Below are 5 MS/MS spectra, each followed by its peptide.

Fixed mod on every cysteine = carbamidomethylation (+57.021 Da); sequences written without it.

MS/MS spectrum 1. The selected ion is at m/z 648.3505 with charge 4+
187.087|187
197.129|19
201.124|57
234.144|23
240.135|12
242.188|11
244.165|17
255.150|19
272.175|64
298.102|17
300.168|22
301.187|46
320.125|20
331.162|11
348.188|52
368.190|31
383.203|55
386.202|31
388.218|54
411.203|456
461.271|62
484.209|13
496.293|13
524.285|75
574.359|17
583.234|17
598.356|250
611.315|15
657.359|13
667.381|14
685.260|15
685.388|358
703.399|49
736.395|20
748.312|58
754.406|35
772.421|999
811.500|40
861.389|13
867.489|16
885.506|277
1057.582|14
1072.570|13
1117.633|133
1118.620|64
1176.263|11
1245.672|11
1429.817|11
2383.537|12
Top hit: EADIDGFLVGGASLKPAFVEIINSK - 0.90
Fragment ions:
m/z 234.144: y2
m/z 348.188: y3
m/z 461.271: y4
m/z 574.359: y5
m/z 703.399: y6
m/z 1117.633: y10
m/z 748.312: b7
m/z 861.389: b8
m/z 331.162: y3-NH3
m/z 685.388: y6-H2O
m/z 298.102: b3-H2O
m/z 583.234: b6-H2O
m/z 320.125: int DGF
m/z 657.359: int PAFVEI

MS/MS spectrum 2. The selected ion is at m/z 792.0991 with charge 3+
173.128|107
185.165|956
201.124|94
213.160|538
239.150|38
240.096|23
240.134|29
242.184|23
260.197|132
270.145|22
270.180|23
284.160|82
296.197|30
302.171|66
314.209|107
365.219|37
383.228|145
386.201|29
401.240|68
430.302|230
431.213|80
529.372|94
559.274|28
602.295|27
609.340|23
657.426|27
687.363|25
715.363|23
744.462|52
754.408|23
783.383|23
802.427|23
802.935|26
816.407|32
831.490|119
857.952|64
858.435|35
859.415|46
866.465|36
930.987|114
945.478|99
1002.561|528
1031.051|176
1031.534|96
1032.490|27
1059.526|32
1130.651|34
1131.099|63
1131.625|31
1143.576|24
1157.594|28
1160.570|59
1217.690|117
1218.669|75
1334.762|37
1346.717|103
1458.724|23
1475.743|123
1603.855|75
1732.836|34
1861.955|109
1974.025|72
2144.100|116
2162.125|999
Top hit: IVTSIEQKEESKGNSSQVGLIK - 0.99
Fragment ions:
m/z 260.197: y2
m/z 430.302: y4
m/z 529.372: y5
m/z 657.426: y6
m/z 744.462: y7
m/z 831.490: y8
m/z 1002.561: y10
m/z 1130.651: y11
m/z 1217.690: y12
m/z 609.340: y12++
m/z 1346.717: y13
m/z 1475.743: y14
m/z 1603.855: y15
m/z 802.427: y15++
m/z 866.465: y16++
m/z 930.987: y17++
m/z 1974.025: y18
m/z 1031.051: y19++
m/z 2162.125: y20
m/z 1131.099: y21++
m/z 213.160: b2
m/z 314.209: b3
m/z 401.240: b4
m/z 1157.594: b10
m/z 242.184: y2-H2O
m/z 1458.724: y14-NH3
m/z 857.952: y16-NH3++
m/z 2144.100: y20-H2O
m/z 296.197: b3-H2O
m/z 383.228: b4-H2O
m/z 754.408: b7-NH3
m/z 185.165: a2
m/z 173.128: int VT-CO
m/z 201.124: int VT
m/z 270.180: int VGL
m/z 284.160: int TSI-H2O
m/z 302.171: int TSI
m/z 386.201: int EQK
m/z 431.213: int TSIE
m/z 802.935: y15++ isotope

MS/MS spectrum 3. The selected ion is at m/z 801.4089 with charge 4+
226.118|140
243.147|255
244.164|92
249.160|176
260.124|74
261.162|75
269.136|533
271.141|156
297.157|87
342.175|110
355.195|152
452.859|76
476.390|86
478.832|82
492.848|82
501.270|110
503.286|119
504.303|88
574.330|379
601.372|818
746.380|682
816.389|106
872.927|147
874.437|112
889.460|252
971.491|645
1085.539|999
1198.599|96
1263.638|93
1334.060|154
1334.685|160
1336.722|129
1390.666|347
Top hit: YLNDETIYHIQPSGLFIIGGPQGDAGLTGR - 0.90
Fragment ions:
m/z 574.330: y6
m/z 746.380: y8
m/z 874.437: y9
m/z 971.491: y10
m/z 1085.539: y12
m/z 1390.666: b11
m/z 816.389: b14++
m/z 872.927: b15++
m/z 243.147: y5-H2O++
m/z 249.160: a2
m/z 226.118: int QP
m/z 261.162: int LF
m/z 355.195: int PSGL

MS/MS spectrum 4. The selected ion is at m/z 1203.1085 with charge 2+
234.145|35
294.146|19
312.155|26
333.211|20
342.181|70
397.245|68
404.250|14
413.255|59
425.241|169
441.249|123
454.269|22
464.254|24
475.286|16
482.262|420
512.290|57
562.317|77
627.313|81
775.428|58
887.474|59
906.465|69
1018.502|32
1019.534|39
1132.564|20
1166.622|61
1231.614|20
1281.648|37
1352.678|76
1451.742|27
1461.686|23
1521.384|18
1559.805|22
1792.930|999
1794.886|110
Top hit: (pyro)-QTVLGMPPFVADFLMGGVSAAVSK - 0.90
Fragment ions:
m/z 234.145: y2
m/z 333.211: y3
m/z 404.250: y4
m/z 475.286: y5
m/z 562.317: y6
m/z 775.428: y9
m/z 906.465: y10
m/z 1166.622: y12
m/z 1281.648: y13
m/z 1352.678: y14
m/z 1451.742: y15
m/z 1792.930: y18
m/z 312.155: b3
m/z 425.241: b4
m/z 482.262: b5
m/z 294.146: b3-H2O
m/z 464.254: b5-H2O
m/z 397.245: a4
m/z 342.181: int PPF
m/z 441.249: int PPFV
m/z 627.313: int PPFVAD

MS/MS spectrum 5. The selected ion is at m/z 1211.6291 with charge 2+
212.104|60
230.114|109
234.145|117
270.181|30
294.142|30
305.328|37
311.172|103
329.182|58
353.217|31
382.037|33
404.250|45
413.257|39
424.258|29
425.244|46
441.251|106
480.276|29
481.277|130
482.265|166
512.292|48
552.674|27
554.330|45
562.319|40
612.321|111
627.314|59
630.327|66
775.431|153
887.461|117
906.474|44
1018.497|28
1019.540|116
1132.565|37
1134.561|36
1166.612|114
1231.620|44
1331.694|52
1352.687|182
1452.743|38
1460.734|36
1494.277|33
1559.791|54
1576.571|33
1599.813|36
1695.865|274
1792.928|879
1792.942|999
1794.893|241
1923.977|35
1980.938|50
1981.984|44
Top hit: QTVLGMPPFVADFLMGGVSAAVSK - 0.99
Fragment ions:
m/z 234.145: y2
m/z 404.250: y4
m/z 562.319: y6
m/z 775.431: y9
m/z 906.474: y10
m/z 1352.687: y14
m/z 1695.865: y17
m/z 1792.928: y18
m/z 1923.977: y19
m/z 230.114: b2
m/z 329.182: b3
m/z 630.327: b6
m/z 212.104: b2-H2O
m/z 311.172: b3-H2O
m/z 424.258: b4-H2O
m/z 425.244: b4-NH3
m/z 481.277: b5-H2O
m/z 482.265: b5-NH3
m/z 612.321: b6-H2O
m/z 270.181: int VLG
m/z 441.251: int PPFV
m/z 627.314: int PPFVAD

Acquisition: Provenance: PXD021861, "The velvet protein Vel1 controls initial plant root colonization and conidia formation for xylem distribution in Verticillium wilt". Biological source: Verticillium dahliae JR2. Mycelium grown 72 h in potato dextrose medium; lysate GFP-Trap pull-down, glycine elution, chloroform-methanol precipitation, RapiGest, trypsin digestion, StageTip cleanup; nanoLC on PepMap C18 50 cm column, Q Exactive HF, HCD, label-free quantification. Proteolytic enzyme: trypsin. Measurements were performed with Q Exactive HF as the instrument. These are deconvoluted peaks, so an ion of higher charge, the precursor included, can appear at its 1+ m/z.